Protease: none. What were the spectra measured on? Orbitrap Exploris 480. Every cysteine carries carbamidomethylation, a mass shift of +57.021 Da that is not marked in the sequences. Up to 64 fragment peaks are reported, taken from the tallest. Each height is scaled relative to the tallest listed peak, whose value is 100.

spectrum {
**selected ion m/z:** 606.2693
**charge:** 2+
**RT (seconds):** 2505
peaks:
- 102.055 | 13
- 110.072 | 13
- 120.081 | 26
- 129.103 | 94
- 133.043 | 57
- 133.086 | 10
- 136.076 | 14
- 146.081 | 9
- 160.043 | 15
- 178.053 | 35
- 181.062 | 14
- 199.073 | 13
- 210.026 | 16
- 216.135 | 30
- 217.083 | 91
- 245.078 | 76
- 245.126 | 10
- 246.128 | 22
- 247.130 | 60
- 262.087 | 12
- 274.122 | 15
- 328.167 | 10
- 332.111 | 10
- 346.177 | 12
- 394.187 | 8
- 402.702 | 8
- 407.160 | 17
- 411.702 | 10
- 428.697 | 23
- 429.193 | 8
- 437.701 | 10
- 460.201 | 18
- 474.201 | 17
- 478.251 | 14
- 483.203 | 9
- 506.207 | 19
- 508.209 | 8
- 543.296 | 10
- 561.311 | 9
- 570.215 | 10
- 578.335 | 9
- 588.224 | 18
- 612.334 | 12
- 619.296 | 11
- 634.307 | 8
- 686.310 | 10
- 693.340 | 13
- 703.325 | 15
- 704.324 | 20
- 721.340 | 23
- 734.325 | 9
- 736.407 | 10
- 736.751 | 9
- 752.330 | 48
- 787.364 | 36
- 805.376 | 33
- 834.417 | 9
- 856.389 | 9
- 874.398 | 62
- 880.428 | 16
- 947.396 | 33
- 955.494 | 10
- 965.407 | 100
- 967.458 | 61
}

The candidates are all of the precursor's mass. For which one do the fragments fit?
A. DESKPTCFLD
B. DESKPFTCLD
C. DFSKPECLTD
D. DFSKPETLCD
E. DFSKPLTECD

DESKPFTCLD, labeled B. A count of matched b and y ions gives 9 for A, 13 for B, 2 for C, 4 for D and 0 for E.

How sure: almost certain
Assignments:
102.055: imm. E
120.081: imm. F
133.043: imm. C(cam)
216.135: internal-SK
217.083: a2
245.078: b2
246.128: internal-CL-CO
247.130: y2
262.087: internal-TC
274.122: internal-CL
328.167: internal-PFT-H2O
332.111: b3
346.177: internal-PFT
394.187: b7-H2O++
407.160: y3
460.201: b4
474.201: b8-H2O++
483.203: b8++
506.207: internal-PFTC
508.209: y4
619.296: internal-PFTCL
686.310: b6-H2O
704.324: b6
734.325: y6-H2O
752.330: y6
787.364: b7-H2O
805.376: b7
880.428: y7
947.396: b8-H2O
965.407: b8
967.458: y8